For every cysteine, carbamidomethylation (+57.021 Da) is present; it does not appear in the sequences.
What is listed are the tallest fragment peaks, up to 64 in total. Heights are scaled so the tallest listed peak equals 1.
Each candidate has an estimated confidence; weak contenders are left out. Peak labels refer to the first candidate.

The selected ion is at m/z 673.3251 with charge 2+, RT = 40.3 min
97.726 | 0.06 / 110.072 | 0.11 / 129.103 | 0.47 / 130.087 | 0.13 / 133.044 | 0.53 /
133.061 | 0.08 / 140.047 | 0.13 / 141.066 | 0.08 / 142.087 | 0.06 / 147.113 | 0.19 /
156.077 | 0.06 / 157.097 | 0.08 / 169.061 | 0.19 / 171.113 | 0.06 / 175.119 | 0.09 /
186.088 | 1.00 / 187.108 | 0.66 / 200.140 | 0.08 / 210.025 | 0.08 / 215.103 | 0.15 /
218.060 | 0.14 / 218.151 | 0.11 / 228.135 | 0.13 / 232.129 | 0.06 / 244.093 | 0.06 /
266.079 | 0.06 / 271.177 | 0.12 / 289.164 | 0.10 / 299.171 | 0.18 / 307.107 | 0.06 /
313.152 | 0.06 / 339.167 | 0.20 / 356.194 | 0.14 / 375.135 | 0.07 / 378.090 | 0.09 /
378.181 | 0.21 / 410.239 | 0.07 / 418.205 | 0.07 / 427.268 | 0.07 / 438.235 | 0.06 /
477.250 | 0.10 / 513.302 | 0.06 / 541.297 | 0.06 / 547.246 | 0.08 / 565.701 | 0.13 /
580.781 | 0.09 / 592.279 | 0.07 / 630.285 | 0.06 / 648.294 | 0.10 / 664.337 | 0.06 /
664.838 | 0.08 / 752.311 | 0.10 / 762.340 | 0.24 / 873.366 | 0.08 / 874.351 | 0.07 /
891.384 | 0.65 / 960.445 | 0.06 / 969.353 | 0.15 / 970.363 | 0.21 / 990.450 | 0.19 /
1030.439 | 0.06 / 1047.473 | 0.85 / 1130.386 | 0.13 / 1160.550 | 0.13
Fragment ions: y1 +R 175.119, y2 +N 289.164, y3 +E 418.205, y4 +E 547.246, y5 +T 648.294, y6 +N 762.340, y7 +E 891.384, y8 +V 990.450, y9 +G 1047.473, y10 +I 1160.550, y10²⁺ 580.781, b2 +AN 186.088, b3 +I 299.171, b4 +G 356.194, y5-H2O 630.285, y7-H2O 873.366, y7-NH3 874.351, y9-NH3 1030.439, b2-NH3 169.061, b4-NH3 339.167, b5-NH3 438.235, a3 271.177, int(GV-CO) 129.103, int(GV) 157.097, int(IG) 171.113, int(NI-CO) 200.140, int(NI) 228.135, int(EN) 244.093
Call: ANIGVENTEENR
Confidence: high, 99%
Mods: none; Elemental formula: C53H88N18O23; Intensity explained: 55%; Bonds covered: 10 of 11; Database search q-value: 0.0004; Species: Nematostella vectensis; Cleavage: one end was not made by the enzyme; Residues the ladder does not order: A1-N2

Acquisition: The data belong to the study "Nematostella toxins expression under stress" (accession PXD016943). Sample from Nematostella vectensis. Recorded for this sample: material: whole polyps (3 females pooled); strain: North Carolina population; treatment: control (20 °C, normal conditions). Protein digestion was performed with trypsin. Setup: Q Exactive, HCD.